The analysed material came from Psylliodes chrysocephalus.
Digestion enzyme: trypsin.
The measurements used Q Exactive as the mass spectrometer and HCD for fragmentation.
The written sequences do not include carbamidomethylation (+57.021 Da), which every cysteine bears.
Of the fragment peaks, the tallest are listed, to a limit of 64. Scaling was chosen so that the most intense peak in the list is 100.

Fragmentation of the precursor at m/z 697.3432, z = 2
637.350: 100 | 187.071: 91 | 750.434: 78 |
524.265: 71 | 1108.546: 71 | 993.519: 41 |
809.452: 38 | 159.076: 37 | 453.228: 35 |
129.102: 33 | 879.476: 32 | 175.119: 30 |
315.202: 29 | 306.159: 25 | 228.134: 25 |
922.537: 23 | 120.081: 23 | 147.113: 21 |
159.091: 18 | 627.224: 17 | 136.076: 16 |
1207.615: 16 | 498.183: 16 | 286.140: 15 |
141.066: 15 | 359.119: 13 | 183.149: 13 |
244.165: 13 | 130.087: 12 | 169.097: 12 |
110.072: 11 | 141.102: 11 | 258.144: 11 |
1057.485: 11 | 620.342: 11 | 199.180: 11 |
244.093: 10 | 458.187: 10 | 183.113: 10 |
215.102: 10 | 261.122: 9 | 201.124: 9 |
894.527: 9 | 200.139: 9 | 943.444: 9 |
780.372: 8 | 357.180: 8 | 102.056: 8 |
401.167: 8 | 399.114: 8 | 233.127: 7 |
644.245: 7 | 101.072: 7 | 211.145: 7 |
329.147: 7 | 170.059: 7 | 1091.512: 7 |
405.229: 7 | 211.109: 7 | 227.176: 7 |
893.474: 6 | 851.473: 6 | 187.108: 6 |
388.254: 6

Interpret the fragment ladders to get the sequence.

The precursor ion at m/z 697.3432 carries charge 2+, so its neutral mass is 1392.672 Da.

y series read C-terminus first; origin at water plus a proton (19.018):
y1 175.119: +156.101 = R
y2 306.159: +131.040 = M
y3 453.228: +147.069 = F
y4 524.265: +71.037 = A
y5 637.350: +113.085 = L/I
y6 750.434: +113.084 = L/I
y7 879.476: +129.042 = E
y8 993.519: +114.043 = N
y9 1108.546: +115.027 = D
y10 1207.615: +99.069 = V
Delta (MH+ - last y): 186.06 = a mass that would fit W, or A + D, or E + G

b ladder, read from the N-terminal end, beginning with a proton (1.007):
b ion 187.071: +186.064 = a mass that would fit W, or A + D, or E + G
b ion 286.140: +99.069 = V
b ion 401.167: +115.027 = D

That gives <gap 186.064>VDNELLAFMR; these steps do not settle the rest. L stands for leucine or isoleucine, which have the same mass.

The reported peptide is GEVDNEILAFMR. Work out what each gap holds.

GE weighs 186.064, for the gap of 186.064.
Calculated mass 1392.671 Da; observed 1392.672 Da.

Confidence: 99%
Identified fragments:
- imm E, 102.056
- imm F, 120.081
- a2, 159.076
- y1, 175.119
- b2, 187.071
- VD-CO internal, 187.108
- IL-CO internal, 199.180
- VD internal, 215.102
- IL internal, 227.176
- NE internal, 244.093
- a3, 258.144
- b3, 286.140
- y2, 306.159
- VDN internal, 329.147
- NEI internal, 357.180
- DNE internal, 359.119
- b4, 401.167
- y3, 453.228
- EVDN internal, 458.187
- b5-NH3, 498.183
- y4, 524.265
- b6-NH3, 627.224
- y5, 637.350
- y6, 750.434
- y7, 879.476
- y8, 993.519
- y9-NH3, 1091.512
- y9, 1108.546
- y10, 1207.615
Probably mixed in: AERPLEIILNYCTMLQK, 3+, precursor 698.04. Ions: y1 147.113, y3 388.254, y5 620.342, y6 780.372, b7 809.452, b8 922.537, y7 943.444, y8 1057.485